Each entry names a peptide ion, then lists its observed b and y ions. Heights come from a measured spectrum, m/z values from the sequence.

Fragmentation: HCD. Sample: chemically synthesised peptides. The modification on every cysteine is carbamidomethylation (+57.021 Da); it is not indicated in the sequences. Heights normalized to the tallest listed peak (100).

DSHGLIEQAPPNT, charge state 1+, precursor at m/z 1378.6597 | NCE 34
{234.108, 1} y2
{331.161, 12} y3
{340.125, 14} b3
{397.147, 48} b4
{428.214, 100} y4
{499.251, 4} y5
{510.231, 66} b5
{623.315, 38} b6
{752.357, 22} b7
{880.416, 26} b8
{951.453, 26} b9

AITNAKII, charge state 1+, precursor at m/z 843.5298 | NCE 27
{373.281, 11} y3
{400.219, 9} b4
{444.318, 5} y4
{471.256, 48} b5
{558.361, 6} y5
{599.351, 31} b6
{659.409, 10} y6
{712.435, 100} b7

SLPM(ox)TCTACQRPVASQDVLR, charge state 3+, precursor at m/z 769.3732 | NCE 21
{201.123, 29} b2
{880.930, 14} y15(2+)
{931.454, 29} y16(2+)
{1053.498, 100} y18(2+)

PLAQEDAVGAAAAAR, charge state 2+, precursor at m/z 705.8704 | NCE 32
{175.119, 20} y1
{211.144, 77} b2
{246.156, 4} y2
{282.181, 45} b3
{317.193, 6} y3
{388.230, 12} y4
{410.240, 21} b4
{459.267, 15} y5
{530.305, 11} y6
{539.282, 14} b5
{565.283, 2} y12(2+)
{587.326, 100} y7
{600.802, 3} y13(2+)
{654.309, 11} b6
{686.394, 43} y8
{725.346, 8} b7
{757.432, 58} y9
{824.415, 4} b8
{872.458, 71} y10
{881.436, 2} b9
{952.473, 2} b10
{1001.501, 76} y11
{1129.560, 47} y12
{1165.585, 6} b13
{1200.597, 96} y13
{1236.622, 3} b14
{1313.681, 13} y14

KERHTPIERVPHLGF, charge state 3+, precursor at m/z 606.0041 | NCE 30
{166.086, 11} y1
{223.108, 11} y2
{326.680, 4} b5(2+)
{336.192, 9} y3
{414.246, 2} b3
{431.748, 2} b7(2+)
{473.251, 2} y4
{551.305, 28} b4
{570.303, 4} y5
{574.320, 9} b9(2+)
{582.830, 7} y10(2+)
{623.854, 9} b10(2+)
{652.353, 2} b5
{672.381, 7} b11(2+)
{740.910, 100} b12(2+)
{797.452, 4} b13(2+)

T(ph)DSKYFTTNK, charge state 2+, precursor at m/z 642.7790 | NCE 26
{147.113, 18} y1
{261.156, 20} y2
{362.203, 11} y3
{451.243, 25} y7(2+)
{463.251, 12} y4
{494.759, 100} y8(2+)
{552.272, 18} y9(2+)
{610.320, 30} y5
{773.383, 59} y6
{901.478, 28} y7
{988.510, 15} y8

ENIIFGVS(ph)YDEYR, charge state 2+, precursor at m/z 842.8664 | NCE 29
{175.119, 5} y1
{244.093, 49} b2
{338.182, 5} y2
{357.177, 61} b3
{467.225, 6} y3
{470.261, 9} b4
{582.252, 3} y4
{608.240, 5} y9(2+)
{617.329, 3} b5
{773.419, 3} b7
{912.313, 45} y6
{1011.382, 12} y7
{1068.403, 85} y8
{1215.472, 100} y9
{1328.556, 29} y10
{1441.640, 2} y11